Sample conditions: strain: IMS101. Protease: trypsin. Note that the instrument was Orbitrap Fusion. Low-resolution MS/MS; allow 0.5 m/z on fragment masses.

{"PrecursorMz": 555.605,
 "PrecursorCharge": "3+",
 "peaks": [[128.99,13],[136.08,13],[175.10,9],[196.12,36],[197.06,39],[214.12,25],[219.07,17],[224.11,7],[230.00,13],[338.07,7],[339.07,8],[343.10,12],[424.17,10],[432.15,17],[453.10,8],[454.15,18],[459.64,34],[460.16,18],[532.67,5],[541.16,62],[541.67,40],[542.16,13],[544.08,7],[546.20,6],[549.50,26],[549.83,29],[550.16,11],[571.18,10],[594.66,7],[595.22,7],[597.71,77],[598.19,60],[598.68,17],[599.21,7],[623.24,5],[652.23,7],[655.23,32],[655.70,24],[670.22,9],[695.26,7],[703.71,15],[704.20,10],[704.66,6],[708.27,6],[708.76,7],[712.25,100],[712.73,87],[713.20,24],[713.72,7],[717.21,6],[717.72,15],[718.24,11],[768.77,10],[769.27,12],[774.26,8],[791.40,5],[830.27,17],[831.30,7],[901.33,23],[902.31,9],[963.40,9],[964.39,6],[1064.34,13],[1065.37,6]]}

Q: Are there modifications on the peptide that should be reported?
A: Yes, it has carbamidomethylation on C8 and carbamidomethylation on C12.

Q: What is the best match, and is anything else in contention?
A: QINDLYAC[Carbamidomethyl]VRPC[Carbamidomethyl]R
ID confidence: 99%
Other contenders: none

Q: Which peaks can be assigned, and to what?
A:
Imm-Y	136.08
y1	175.10
a2	214.12
b2-H2O	224.11
b3-H2O	338.07
b3-NH3	339.07
y6++	424.17
y3	432.15
b4-NH3	454.15
y7++	459.64
y8++	541.16
precursor-H2O+++	549.83
y4-NH3	571.18
y9++	597.71
y10++	655.23
y11++	712.25
y12++	769.27

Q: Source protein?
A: Isocitrate dehydrogenase [NADP] (Tery_0071, Q11A94), residues 120 to 132.

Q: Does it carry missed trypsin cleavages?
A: None.

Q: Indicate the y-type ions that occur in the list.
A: y1, y3, y6, y7, y8, y9, y10, y11 and y12.

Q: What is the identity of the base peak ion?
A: m/z 712.25 represents y11++, namely the last 11 residues (NDLYACVRPCR), charge 2+.